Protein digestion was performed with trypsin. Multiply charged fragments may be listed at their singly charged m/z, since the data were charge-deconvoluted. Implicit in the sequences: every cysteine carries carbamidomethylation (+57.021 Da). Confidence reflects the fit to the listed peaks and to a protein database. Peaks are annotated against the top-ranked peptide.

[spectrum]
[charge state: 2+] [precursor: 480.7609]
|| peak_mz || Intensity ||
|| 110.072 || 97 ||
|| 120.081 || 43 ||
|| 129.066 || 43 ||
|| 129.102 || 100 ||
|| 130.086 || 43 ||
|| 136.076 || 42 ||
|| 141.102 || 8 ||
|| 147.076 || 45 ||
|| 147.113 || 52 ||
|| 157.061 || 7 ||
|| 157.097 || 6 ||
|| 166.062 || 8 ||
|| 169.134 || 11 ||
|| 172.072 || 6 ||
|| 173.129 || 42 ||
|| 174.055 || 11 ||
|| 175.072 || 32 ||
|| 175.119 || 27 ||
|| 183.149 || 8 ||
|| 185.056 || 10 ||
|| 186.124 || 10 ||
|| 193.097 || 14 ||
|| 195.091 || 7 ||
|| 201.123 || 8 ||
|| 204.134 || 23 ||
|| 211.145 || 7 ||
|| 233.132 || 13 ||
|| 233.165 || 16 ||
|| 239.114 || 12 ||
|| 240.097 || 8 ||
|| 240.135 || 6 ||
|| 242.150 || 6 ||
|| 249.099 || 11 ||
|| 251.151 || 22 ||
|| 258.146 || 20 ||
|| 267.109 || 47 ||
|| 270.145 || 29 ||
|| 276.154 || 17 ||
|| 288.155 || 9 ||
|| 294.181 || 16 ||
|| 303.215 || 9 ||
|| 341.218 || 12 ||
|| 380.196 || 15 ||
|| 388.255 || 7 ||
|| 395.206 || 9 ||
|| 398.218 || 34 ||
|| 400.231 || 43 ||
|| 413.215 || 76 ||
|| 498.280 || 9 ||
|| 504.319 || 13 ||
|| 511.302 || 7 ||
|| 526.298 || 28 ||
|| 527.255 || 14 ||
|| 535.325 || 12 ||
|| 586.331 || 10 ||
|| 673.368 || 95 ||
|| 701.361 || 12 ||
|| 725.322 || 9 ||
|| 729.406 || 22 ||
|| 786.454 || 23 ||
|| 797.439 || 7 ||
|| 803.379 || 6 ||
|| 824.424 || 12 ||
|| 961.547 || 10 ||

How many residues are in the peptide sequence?
Number of residues: 8.

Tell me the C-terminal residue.
Lysine (K)

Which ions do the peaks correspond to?
147.113 = y1 +K, 276.154 = y2 +E, 413.215 = y3 +H, 526.298 = y4 +I, 673.368 = y5 +F, 786.454 = y6 +I, 175.072 = b2 +SS, 288.155 = b3 +I, 129.102 = y1-H2O, 130.086 = y1-NH3, 258.146 = y2-H2O, 395.206 = y3-H2O, 157.061 = b2-H2O, 270.145 = b3-H2O, 147.076 = a2, 173.129 = int. SI-CO, 201.123 = int. SI, 239.114 = int. HE-CO, 249.099 = int. HE-H2O, 251.151 = int. IH, 267.109 = int. HE, 380.196 = int. IHE, 398.218 = int. FIH, 511.302 = int. IFIH, 110.072 = imm H, 120.081 = imm F

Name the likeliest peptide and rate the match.
SSIFIHEK (99%)

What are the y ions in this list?
y1, y2, y3, y4, y5 and y6.

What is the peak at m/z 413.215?
The ion observed at m/z 413.215 is y3. It represents the last 3 residues (HEK), charge 1+.

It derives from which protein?
SFRICE_015948 (LOC118269642, A0A2H1WAH8, Spodoptera frugiperda), residues 276 to 283 (other genes whose proteins hold it: 1).